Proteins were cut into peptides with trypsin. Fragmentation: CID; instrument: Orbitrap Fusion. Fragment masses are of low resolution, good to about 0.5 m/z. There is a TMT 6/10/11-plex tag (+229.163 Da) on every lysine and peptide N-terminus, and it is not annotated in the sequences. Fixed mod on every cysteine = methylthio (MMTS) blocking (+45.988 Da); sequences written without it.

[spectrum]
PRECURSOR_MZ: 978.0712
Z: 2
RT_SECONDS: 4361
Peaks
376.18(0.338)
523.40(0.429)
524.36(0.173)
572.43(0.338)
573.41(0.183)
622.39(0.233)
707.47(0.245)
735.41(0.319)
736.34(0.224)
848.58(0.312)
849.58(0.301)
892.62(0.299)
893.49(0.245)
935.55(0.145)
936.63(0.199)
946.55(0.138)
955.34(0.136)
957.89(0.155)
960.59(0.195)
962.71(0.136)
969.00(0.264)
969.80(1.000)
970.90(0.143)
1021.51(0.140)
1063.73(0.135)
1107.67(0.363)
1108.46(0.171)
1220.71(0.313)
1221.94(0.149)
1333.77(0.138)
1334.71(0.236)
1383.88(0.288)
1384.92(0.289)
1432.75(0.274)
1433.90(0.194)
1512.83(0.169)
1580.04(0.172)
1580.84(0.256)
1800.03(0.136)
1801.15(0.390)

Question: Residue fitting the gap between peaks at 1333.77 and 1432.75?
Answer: Gap of 98.98 observed, consistent with residue mass 99.07 for valine (V).

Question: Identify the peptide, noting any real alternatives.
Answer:
1. TLQYLSQGNVVFK - high

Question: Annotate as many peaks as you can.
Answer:
376.18,y1
523.40,y2
524.36,y2 13C
572.43,b3
622.39,y3
707.47,a4
735.41,b4
848.58,b5
892.62,y6
935.55,b6
969.00,precursor-H2O^2
1063.73,b7
1107.67,y8
1220.71,y9
1333.77,b10
1383.88,y10
1384.92,y10 13C
1432.75,b11
1433.90,b11 13C
1580.04,b12

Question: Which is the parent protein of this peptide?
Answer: Small ribosomal subunit protein mS25 (MRPS25, P82663), residues 12 to 24.

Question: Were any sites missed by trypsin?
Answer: None.

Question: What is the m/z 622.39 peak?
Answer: What appears at m/z 622.39 is y3, namely the last 3 residues (VFK), charge 1+.

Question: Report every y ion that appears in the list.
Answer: y1, y2, y3, y6, y8, y9 and y10.